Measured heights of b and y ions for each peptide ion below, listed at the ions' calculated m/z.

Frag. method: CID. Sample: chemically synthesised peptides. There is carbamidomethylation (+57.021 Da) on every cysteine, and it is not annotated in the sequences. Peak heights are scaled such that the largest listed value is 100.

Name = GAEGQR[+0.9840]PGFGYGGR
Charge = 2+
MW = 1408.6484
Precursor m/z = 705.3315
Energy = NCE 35
Product m/z	Height	Annotation
258.108	1	b3
289.162	3	y3
315.130	2	b4
443.188	9	b5
452.225	3	y4
484.241	1	y9^2
509.247	12	y5
548.270	2	y10^2
576.781	5	y11^2
600.274	16	b6
641.302	5	y12^2
656.315	2	y6
697.326	9	b7
713.337	2	y7
810.389	100	y8
901.416	4	b9
958.438	1	b10
967.474	11	y9
1121.501	3	b11
1152.554	2	y11
$$$$

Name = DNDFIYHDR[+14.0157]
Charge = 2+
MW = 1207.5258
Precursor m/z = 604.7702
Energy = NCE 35
Product m/z	Height	Annotation
189.135	30	y1
230.077	13	b2
302.646	6	y4^2
304.162	21	y2
345.104	64	b3
359.188	6	y5^2
432.722	53	y6^2
441.220	69	y3
453.193	2	b7^2
490.235	39	y7^2
492.173	58	b4
510.707	2	b8^2
547.257	91	y8^2
717.368	100	y5
768.320	8	b6
864.436	46	y6
905.379	18	b7
979.463	17	y7
1020.406	28	b8
$$$$

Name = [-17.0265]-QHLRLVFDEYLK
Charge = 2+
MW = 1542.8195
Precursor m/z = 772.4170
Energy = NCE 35
Product m/z	Height	Annotation
249.098	3	b2
260.197	12	y2
362.182	4	b3
365.722	3	b6^2
407.703	6	y6^2
423.260	20	y3
439.256	5	b7^2
457.237	1	y7^2
496.769	17	b8^2
513.779	13	y8^2
518.283	7	b4
552.303	54	y4
561.291	30	b9^2
591.830	2	y9^2
631.367	8	b5
642.822	12	b10^2
648.372	3	y10^2
667.330	15	y5
699.364	6	b11^2
716.901	6	y11^2
730.436	76	b6
814.398	22	y6
877.504	28	b7
913.467	7	y7
992.531	100	b8
1026.551	5	y8
1121.574	52	b9
1182.652	2	y9
1284.637	44	b10
1397.721	45	b11
$$$$

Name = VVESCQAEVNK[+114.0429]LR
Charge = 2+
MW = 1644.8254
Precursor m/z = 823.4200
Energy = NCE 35
Product m/z	Height	Annotation
288.203	14	y2
328.187	3	b3
415.219	4	b4
472.270	1	y7^2
530.341	29	y3
536.299	1	y8^2
575.249	5	b5
616.314	9	y9^2
644.384	100	y4
659.830	49	y10^2
703.308	12	b6
724.352	36	y11^2
743.452	58	y5
774.345	33	b7
872.495	60	y6
903.388	20	b8
943.532	57	y7
1002.456	26	b9
1071.591	28	y8
1116.499	6	b10
1231.621	13	y9
1318.653	12	y10
1358.637	8	b11
1447.696	5	y11
1471.721	12	b12
$$$$

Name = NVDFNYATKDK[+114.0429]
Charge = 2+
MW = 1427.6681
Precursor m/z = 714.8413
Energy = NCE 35
Product m/z	Height	Annotation
214.119	10	b2
261.156	19	y1
329.146	19	b3
376.183	29	y2
476.214	12	b4
477.238	2	y7^2
504.278	38	y3
550.772	7	y8^2
590.257	16	b5
605.325	58	y4
608.286	45	y9^2
657.820	100	y10^2
676.362	93	y5
753.320	29	b6
824.357	16	b7
839.426	53	y6
925.405	12	b8
953.469	52	y7
1053.500	9	b9
1100.537	33	y8
1168.527	35	b10
1215.564	73	y9
$$$$

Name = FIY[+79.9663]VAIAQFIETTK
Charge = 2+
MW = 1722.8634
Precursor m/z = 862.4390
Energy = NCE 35
Product m/z	Height	Annotation
261.160	2	b2
349.208	8	y3
469.253	2	y8^2
478.251	16	y4
504.189	35	b3
561.314	2	y10^2
591.335	13	y5
603.258	27	b4
674.295	49	b5
732.363	7	y12^2
738.403	24	y6
787.379	53	b6
788.905	2	y13^2
937.499	100	y8
986.475	11	b8
1050.583	48	y9
1121.620	46	y10
1133.543	12	b9
1220.688	19	y11
1246.627	18	b10
1375.670	12	b11
1463.718	20	y12
1476.717	4	b12
1577.765	1	b13
$$$$

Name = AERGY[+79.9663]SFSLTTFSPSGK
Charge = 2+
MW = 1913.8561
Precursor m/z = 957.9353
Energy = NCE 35
Product m/z	Height	Annotation
291.166	5	y3
357.188	17	b3
388.219	96	y4
412.711	13	y8^2
414.210	9	b4
475.251	77	y5
489.689	5	b8^2
512.769	12	y10^2
546.232	5	b9^2
586.303	7	y11^2
596.755	11	b10^2
622.320	50	y6
629.819	12	y12^2
647.279	6	b11^2
657.239	11	b5
723.367	80	y7
744.271	12	b6
751.334	4	y13^2
764.329	18	b13^2
779.845	33	y14^2
812.856	14	b14^2
824.415	92	y8
856.372	15	b15^2
857.895	100	y15^2
884.883	34	b16^2
891.340	66	b7
922.417	19	y16^2
937.499	45	y9
978.372	16	b8
1024.531	39	y10
1091.456	37	b9
1171.599	18	y11
1192.503	13	b10
1258.631	21	y12
1293.551	4	b11
1440.620	41	b12
1501.661	12	y13
1527.652	29	b13
1558.682	26	y14
1624.704	4	b14
1711.736	5	b15
1768.758	8	b16
$$$$

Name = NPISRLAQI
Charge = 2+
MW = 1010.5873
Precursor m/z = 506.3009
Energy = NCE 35
Product m/z	Height	Annotation
212.103	7	b2
260.160	20	y2
325.187	20	b3
331.198	10	y3
376.724	4	b7^2
400.753	15	y7^2
412.219	5	b4
440.754	100	b8^2
444.282	7	y4
449.279	41	y8^2
568.320	12	b5
600.383	10	y5
681.404	18	b6
687.415	45	y6
752.441	53	b7
800.499	12	y7
880.500	15	b8
$$$$